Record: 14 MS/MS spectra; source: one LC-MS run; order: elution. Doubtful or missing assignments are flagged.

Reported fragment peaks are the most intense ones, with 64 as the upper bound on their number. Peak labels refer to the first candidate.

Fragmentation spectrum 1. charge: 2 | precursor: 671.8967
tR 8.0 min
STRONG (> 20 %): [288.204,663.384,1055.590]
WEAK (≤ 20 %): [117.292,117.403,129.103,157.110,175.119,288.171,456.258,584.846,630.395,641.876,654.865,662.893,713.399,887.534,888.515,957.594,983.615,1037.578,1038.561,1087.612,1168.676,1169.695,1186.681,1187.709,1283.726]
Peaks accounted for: 175.119 y1 +R, 288.204 y2 +I, 630.395 y5 +KVD, 887.534 y7 +KE, 1087.612 y9 +AE, 1186.681 y10 +V, 456.258 b4, 713.399 b6 +KE, 1055.590 b9 +KVD, 1168.676 b10 +I, 584.846 b10 2+, 157.110 y1-H2O, 1037.578 b9-H2O, 1038.561 b9-NH3, 662.893 parent-H2O 2+, 663.384 parent-NH3 2+
Proposed sequence: RVAEKEKVDIR
Probability correct: 99%
Next best: n/a
Mods: none; Backbone bonds with an ion: 6 of 10

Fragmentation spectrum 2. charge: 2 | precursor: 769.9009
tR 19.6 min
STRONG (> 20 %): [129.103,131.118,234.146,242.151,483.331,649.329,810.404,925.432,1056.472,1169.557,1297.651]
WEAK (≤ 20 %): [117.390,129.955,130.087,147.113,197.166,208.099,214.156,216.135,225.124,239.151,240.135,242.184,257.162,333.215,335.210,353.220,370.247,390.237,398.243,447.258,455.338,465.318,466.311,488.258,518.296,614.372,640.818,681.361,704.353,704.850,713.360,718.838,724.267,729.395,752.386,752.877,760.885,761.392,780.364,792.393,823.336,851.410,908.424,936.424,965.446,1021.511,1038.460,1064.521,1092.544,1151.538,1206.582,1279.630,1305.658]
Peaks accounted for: 147.113 y1 +K, 234.146 y2 +S, 333.215 y3 +V, 390.237 y4 +G, 447.258 y5 +G, 518.296 y6 +A, 681.361 y7 +Y, 810.404 y8 +E, 925.432 y9 +D, 1056.472 y10 +M, 1169.557 y11 +I, 1297.651 y12 +K, 649.329 y12 2+, 713.360 y13 2+ +Q, 242.151 b2 +LQ, 370.247 b3 +K, 483.331 b4 +I, 614.372 b5 +M, 729.395 b6 +D, 1021.511 b8 +EY, 1092.544 b9 +A, 1206.582 b11 +GG, 1305.658 b12 +V, 129.103 y1-H2O, 130.087 y1-NH3, 216.135 y2-H2O, 792.393 y8-H2O, 1038.460 y10-H2O, 1151.538 y11-H2O, 1279.630 y12-H2O, 640.818 y12-NH3 2+, 704.353 y13-H2O 2+, 704.850 y13-NH3 2+, 225.124 b2-NH3, 353.220 b3-NH3, 465.318 b4-H2O, 214.156 a2, 455.338 a4, 761.392 parent-NH3 2+, 257.162 internal QK, 488.258 internal KIMD
Proposed sequence: LQKIMDEYAGGVSK
Probability correct: 99%
Next best: n/a
Mods: none; Backbone bonds with an ion: 13 of 13

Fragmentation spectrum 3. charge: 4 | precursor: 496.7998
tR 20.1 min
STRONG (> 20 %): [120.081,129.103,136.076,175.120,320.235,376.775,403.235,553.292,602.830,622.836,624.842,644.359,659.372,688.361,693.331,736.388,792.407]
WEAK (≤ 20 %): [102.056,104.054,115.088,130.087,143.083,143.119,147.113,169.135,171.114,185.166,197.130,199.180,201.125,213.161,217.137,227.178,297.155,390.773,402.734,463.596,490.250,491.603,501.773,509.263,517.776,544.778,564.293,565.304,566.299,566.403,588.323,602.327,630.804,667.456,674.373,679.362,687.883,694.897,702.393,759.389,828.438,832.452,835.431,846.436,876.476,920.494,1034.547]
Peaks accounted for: 175.120 y1 +R, 564.293 y4 +NFQ, 693.331 y5 +E, 792.407 y6 +V, 920.494 y7 +K, 1034.547 y8 +N, 517.776 y8 2+, 553.292 y9 2+ +A, 602.830 y10 2+ +V, 659.372 y11 2+ +L, 667.456 b6, 390.773 b7 2+ +L, 509.263 y8-NH3 2+, 544.778 y9-NH3 2+, 171.114 b3-NH3 2+, 102.056 imm. E, 120.081 imm. F
Proposed sequence: TKKPVLLVANKVENFQR
Probability correct: 99%
Next best: n/a
Mods: none; Backbone bonds with an ion: 9 of 16

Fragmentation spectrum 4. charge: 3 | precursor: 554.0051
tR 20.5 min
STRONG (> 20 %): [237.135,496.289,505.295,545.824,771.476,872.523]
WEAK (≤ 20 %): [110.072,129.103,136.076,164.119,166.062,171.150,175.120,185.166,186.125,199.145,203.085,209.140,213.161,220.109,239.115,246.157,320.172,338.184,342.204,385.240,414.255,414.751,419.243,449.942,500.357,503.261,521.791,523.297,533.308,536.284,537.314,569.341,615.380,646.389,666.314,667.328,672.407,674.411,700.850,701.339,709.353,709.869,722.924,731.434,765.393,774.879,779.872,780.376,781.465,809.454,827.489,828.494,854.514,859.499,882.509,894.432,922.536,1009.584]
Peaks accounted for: 414.255 y8 2+, 569.341 y11 2+ +GRP, 674.411 y13 2+ +PL, 449.942 y13 3+, 731.434 y14 2+ +N, 199.145 b2 +VV, 129.103 y1-H2O, 722.924 y14-NH3 2+, 171.150 a2
Proposed sequence: VVNPLGRPLDGKGPIK
Probability correct: 90%
Next best: n/a
Mods: none; Backbone bonds with an ion: 4 of 15
Probably mixed in: VHTVGDILVR, charge 2, m/z 554.83; its peaks: 175.120 y1, 237.135 b2, 338.184 b3, 500.357 y4, 615.380 y5, 672.407 y6, 771.476 y7, 872.523 y8, 1009.584 y9

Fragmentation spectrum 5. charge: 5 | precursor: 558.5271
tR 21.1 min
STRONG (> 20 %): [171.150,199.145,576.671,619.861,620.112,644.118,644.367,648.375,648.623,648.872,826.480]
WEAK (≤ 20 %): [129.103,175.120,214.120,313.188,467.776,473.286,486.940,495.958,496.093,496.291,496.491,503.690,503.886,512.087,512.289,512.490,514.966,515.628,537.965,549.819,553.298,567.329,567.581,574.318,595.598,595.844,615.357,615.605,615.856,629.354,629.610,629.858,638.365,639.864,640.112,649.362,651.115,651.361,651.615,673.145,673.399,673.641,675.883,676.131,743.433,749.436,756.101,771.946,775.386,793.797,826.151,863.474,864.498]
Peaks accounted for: 175.120 y1 +R, 473.286 y7 2+, 574.318 y9 2+ +SD, 638.365 y10 2+ +K, 743.433 y12 2+ +PI, 495.958 y12 3+, 771.946 y13 2+ +G, 514.966 y13 3+, 864.498 y15 2+ +GK, 576.671 y15 3+, 756.101 y20 3+, 793.797 y21 3+ +L, 826.151 y22 3+ +P, 496.093 y22 5+, 199.145 b2 +VV, 313.188 b3 +N, 615.357 b18 3+, 496.291 y4-H2O, 629.354 y10-H2O 2+, 629.858 y10-NH3 2+, 171.150 a2, 826.480 y22 3+ isotope
Proposed sequence: VVNPLGRPLDGKGPIKSDKFRPIER
Probability correct: 90%
Next best: n/a
Mods: none; Backbone bonds with an ion: 11 of 24

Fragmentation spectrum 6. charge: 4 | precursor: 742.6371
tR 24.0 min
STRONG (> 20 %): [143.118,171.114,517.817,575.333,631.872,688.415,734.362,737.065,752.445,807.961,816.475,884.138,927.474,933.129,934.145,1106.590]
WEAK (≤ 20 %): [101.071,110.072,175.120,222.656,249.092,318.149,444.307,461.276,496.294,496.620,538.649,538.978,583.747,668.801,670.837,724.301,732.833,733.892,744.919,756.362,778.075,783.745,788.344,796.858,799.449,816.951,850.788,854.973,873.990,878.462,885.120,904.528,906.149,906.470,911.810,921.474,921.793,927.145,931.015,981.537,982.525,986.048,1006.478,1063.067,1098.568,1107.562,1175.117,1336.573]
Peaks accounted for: 175.120 y1 +R, 444.307 y3 +LR, 222.656 y3 2+, 461.276 y7 2+, 517.817 y8 2+ +L, 575.333 y9 2+ +D, 631.872 y10 2+ +L, 688.415 y11 2+ +I, 752.445 y12 2+ +Q, 816.475 y13 2+ +Q, 873.990 y14 2+ +D, 931.015 y15 2+ +N, 981.537 y16 2+ +T, 1063.067 y17 2+ +Y, 1106.590 y18 2+ +S, 1175.117 y19 2+ +H, 783.745 y19 3+, 884.138 y22 3+ +TTV, 171.114 b2 +GL, 318.149 b3 +M(+15.99), 1006.478 b9, 1336.573 b12 +TND, 668.801 b12 2+, 732.833 b13 2+ +Q, 796.858 b14 2+ +Q, 904.528 y7-NH3, 807.961 y13-NH3 2+, 788.344 b14-NH3 2+, 143.118 a2, 249.092 internal M(+15.99)T, 101.071 imm. Q, 110.072 imm. H
Proposed sequence: GLM(+15.99)TTVHSYTNDQQILDLPHKDLRR
Probability correct: 99%
Next best: n/a
Mods: oxidation on M3; Backbone bonds with an ion: 17 of 24

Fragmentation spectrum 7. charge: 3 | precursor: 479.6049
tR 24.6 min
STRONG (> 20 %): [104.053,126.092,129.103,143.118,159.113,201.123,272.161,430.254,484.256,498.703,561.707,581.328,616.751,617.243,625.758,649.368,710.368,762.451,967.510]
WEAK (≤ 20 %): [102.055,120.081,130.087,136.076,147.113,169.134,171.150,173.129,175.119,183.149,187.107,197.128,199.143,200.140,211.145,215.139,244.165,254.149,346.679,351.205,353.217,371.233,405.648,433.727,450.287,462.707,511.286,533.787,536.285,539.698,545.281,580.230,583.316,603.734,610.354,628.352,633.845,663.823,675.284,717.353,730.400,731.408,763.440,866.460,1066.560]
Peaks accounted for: 147.113 y1 +K, 450.287 y3 +FR, 581.328 y4 +M, 710.368 y5 +E, 866.460 y7 +GV, 433.727 y7 2+, 967.510 y8 +T, 484.256 y8 2+, 1066.560 y9 +V, 533.787 y9 2+, 583.316 y10 2+ +V, 633.845 y11 2+ +T, 272.161 b2 +K(+42.01)T, 371.233 b3 +V, 129.103 y1-H2O, 130.087 y1-NH3, 346.679 y5-H2O 2+, 254.149 b2-H2O, 353.217 b3-H2O, 610.354 b6-H2O, 143.118 a1, 244.165 a2, 102.055 imm. E, 104.053 imm. M, 120.081 imm. F, 126.092 imm. K(ac)-NH3
Proposed sequence: K(+42.01)TVVTGVEMFRK
Probability correct: 99%
Next best: n/a
Mods: acetylation on K1; Backbone bonds with an ion: 9 of 11

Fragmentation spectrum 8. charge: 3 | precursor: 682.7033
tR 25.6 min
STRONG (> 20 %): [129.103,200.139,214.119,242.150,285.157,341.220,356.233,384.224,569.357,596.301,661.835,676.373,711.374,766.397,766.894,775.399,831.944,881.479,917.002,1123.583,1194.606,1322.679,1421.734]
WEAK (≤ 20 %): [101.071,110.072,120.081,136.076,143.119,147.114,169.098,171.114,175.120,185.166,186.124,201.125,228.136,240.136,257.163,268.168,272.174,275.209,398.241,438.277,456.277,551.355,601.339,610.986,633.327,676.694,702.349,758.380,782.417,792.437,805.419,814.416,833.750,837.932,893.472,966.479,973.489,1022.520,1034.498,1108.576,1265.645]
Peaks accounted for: none
Proposed sequence: not identified

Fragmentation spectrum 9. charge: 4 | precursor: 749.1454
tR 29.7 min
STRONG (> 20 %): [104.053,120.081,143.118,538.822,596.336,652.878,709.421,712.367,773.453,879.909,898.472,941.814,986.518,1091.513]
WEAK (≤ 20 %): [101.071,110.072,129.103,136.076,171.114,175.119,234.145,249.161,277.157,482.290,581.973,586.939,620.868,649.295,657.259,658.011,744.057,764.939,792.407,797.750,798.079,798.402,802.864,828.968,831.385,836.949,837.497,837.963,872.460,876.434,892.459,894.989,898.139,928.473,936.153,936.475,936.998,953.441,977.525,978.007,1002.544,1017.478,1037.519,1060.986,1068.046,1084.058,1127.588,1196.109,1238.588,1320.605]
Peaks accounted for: 175.119 y1 +R, 538.822 y8 2+, 596.336 y9 2+ +D, 652.878 y10 2+ +L, 709.421 y11 2+ +I, 773.453 y12 2+ +Q, 894.989 y14 2+ +DQ, 1002.544 y16 2+ +TN, 1084.058 y17 2+ +Y, 1127.588 y18 2+ +S, 1196.109 y19 2+ +H, 797.750 y19 3+, 898.139 y22 3+ +TTV, 941.814 y23 3+ +M, 171.114 b2 +GL, 1091.513 b10, 1320.605 b12 +ND, 764.939 y12-NH3 2+, 828.968 y13-NH3 2+, 143.118 a2, 101.071 imm. Q, 104.053 imm. M, 110.072 imm. H, 136.076 imm. Y, 798.079 y19 3+ isotope, 898.472 y22 3+ isotope
Proposed sequence: GLMTTVHSYTNDQQILDLPHK(+42.01)DLRR
Probability correct: 90%
Next best: n/a
Mods: acetylation on K21; Backbone bonds with an ion: 15 of 24

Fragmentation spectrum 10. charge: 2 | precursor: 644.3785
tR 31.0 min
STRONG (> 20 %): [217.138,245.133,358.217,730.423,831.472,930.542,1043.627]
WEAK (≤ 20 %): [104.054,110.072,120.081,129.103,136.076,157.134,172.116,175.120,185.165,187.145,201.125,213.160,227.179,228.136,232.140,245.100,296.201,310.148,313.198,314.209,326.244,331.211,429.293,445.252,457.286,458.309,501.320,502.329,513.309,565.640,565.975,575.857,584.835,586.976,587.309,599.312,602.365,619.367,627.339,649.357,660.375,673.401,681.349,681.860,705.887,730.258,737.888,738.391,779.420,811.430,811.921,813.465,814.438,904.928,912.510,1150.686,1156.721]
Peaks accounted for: 175.120 y1 +R, 232.140 y2 +G, 331.211 y3 +V, 501.320 y5 +GL, 602.365 y6 +T, 673.401 y7 +A, 730.423 y8 +G, 831.472 y9 +T, 930.542 y10 +V, 1043.627 y11 +L, 245.133 b2 +MI, 358.217 b3 +L, 457.286 b4 +V, 313.198 y3-H2O, 813.465 y9-H2O, 814.438 y9-NH3, 513.309 y11-H2O 2+, 217.138 a2, 429.293 a4, 185.165 internal LV-CO, 201.125 internal VT, 213.160 internal LV, 314.209 internal LVT, 326.244 internal ILV, 104.054 imm. M
Proposed sequence: MILVTGATGLVGR
Probability correct: 99%
Next best: n/a
Mods: none; Backbone bonds with an ion: 10 of 12

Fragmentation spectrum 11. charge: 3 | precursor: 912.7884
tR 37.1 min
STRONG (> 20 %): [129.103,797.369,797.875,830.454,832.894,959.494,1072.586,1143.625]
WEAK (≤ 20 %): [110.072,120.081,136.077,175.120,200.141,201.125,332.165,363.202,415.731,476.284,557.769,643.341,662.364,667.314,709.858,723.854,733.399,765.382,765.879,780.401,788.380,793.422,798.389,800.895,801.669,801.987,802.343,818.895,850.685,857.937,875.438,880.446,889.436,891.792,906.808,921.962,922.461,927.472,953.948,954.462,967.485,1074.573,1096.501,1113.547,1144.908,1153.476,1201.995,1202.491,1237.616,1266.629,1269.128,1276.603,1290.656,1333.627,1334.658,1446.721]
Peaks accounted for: 175.120 y1 +R, 363.202 y3 +TS, 476.284 y4 +I, 662.364 y5 +W, 733.399 y6 +A, 830.454 y7 +P, 415.731 y7 2+, 959.494 y8 +E, 1072.586 y9 +L, 1143.625 y10 +A, 1290.656 y11 +M(+15.99), 1269.128 y23 2+, 200.141 b2 +AK, 643.341 b7, 780.401 b8 +H, 927.472 b9 +F, 1113.547 b11 +GE, 1276.603 b12 +Y, 1333.627 b13 +G, 667.314 b13 2+, 1446.721 b14 +L, 723.854 b14 2+, 797.369 b15 2+ +M(+15.99), 832.894 b16 2+ +A, 889.436 b17 2+ +L, 953.948 b18 2+ +E, 1096.501 b11-NH3, 788.380 b15-H2O 2+, 332.165 internal LM(+15.99)A, 110.072 imm. H, 120.081 imm. F, 136.077 imm. Y, 797.875 b15 2+ isotope
Proposed sequence: AKGGTEVHFGEYGLM(+15.99)ALEPAWITSR
Probability correct: 99%
Next best: n/a
Mods: oxidation on M15; Backbone bonds with an ion: 17 of 24

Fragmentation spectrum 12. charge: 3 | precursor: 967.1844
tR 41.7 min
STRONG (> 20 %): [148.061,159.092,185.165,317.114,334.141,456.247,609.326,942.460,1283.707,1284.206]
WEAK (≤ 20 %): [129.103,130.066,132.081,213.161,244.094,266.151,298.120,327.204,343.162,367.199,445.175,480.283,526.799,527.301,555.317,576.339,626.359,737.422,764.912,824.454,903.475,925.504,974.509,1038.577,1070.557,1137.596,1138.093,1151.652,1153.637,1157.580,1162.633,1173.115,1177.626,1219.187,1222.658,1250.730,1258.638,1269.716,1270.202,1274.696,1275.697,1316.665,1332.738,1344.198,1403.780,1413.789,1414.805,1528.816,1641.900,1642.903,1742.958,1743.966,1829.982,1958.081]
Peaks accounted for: 148.061 y1 +E, 334.141 y2 +W, 942.460 y8, 1070.557 y9 +K, 1157.580 y10 +S, 1258.638 y11 +T, 1137.596 y20 2+, 1173.115 y21 2+ +A, 1222.658 y22 2+ +V, 1344.198 y24 2+ +NE, 213.161 b2 +IV, 327.204 b3 +N, 456.247 b4 +E, 555.317 b5 +V, 626.359 b6 +A, 526.799 b10 2+, 1151.652 b11 +V, 576.339 b11 2+, 1250.730 b12 +V, 1413.789 b13 +Y, 1528.816 b14 +D, 764.912 b14 2+, 1641.900 b15 +I, 1742.958 b16 +T, 1829.982 b17 +S, 1958.081 b18 +K, 1162.633 b22 2+, 1219.187 b23 2+ +I, 1283.707 b24 2+ +E, 445.175 y3-H2O, 609.326 b6-NH3, 1153.637 b22-H2O 2+, 1274.696 b24-H2O 2+, 185.165 a2, 244.094 internal NE, 266.151 internal PPA, 343.162 internal VNE, 367.199 internal PPAT, 480.283 internal PPATI, 159.092 imm. W, 1138.093 y20 2+ isotope, 1284.206 b24 2+ isotope, 1642.903 b15 isotope, 1743.966 b16 isotope
Proposed sequence: IVNEVAGVNRVVYDITSKPPATIEWE
Probability correct: 99%
Next best: n/a
Mods: none; Backbone bonds with an ion: 18 of 25

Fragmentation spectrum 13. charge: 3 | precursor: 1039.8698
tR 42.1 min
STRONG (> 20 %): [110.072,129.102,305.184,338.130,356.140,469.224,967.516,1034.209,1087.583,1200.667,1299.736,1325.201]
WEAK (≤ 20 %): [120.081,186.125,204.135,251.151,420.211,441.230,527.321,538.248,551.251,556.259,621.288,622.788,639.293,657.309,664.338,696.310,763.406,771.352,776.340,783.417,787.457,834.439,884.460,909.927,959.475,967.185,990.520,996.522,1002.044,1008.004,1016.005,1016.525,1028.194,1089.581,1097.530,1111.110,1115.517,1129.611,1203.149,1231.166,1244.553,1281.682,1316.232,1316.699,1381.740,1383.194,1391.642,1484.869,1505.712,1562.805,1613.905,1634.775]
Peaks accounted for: 204.135 y2 +GK, 305.184 y3 +T, 420.211 y4 +D, 551.251 y5 +M, 664.338 y6 +L, 763.406 y7 +V, 834.439 y8 +A, 990.520 y10 +GV, 1087.583 y11 +P, 1200.667 y12 +L, 1299.736 y13 +V, 1484.869 y15 +GK, 1613.905 y16 +E, 1002.044 y19 2+ +EFL, 1115.517 b12, 1244.553 b13 +E, 622.788 b13 2+, 1391.642 b14 +F, 696.310 b14 2+, 909.927 b18 2+, 959.475 b19 2+ +V, 1016.005 b20 2+ +L, 129.102 y1-H2O, 186.125 y2-H2O, 1034.209 parent-NH3 3+, 251.151 internal HI, 110.072 imm. H, 120.081 imm. F
Proposed sequence: M(+15.99)SHISTGGGASLEFLEGKVLPGVAVLMDTGK
Probability correct: 90%
Next best: n/a
Mods: oxidation on M1; Backbone bonds with an ion: 16 of 30

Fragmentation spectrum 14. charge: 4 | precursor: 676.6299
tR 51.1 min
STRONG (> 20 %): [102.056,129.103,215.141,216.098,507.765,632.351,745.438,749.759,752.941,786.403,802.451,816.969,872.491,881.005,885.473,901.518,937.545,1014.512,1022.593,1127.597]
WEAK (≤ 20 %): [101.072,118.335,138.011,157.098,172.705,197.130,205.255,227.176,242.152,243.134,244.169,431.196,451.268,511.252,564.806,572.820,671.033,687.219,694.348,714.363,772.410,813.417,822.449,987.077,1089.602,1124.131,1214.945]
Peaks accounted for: 752.941 y13 2+, 816.969 y15 2+ +GA, 881.005 y16 2+ +Q, 937.545 y17 2+ +L, 987.077 y18 2+ +V, 1022.593 y19 2+ +A, 243.134 b2 +EL, 129.103 y1-H2O, 872.491 y16-NH3 2+, 511.252 b5-H2O, 102.056 a1, 215.141 a2, 242.152 internal GAL, 101.072 imm. Q
Proposed sequence: ELSQAMAVLQGALQAKEKEFASILK
Probability correct: 90%
Next best: n/a
Mods: none; Backbone bonds with an ion: 7 of 24

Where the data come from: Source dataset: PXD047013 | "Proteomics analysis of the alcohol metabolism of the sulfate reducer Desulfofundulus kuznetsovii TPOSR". Sample from Desulfofundulus sp. TPOSR. The study asks which enzymes a newly isolated thermophilic sulfate reducer uses to oxidise methanol, since its methyl transferase operon is incomplete. Cells were grown with sulfate and methanol, ethanol or lactate as electron donor, in medium with or without cobalt and vitamin B12, and whole-cell proteomes were compared by label-free quantification. Sample details: strain: TPOSR (DSM 110707); genome: GCF_011393055.1; material: cells; treatment: lactate (20 mM) as electron donor; time: mid-exponential phase. Enzyme used for proteolysis: trypsin. Spectra were acquired by HCD fragmentation; the instrument was Orbitrap Exploris 480.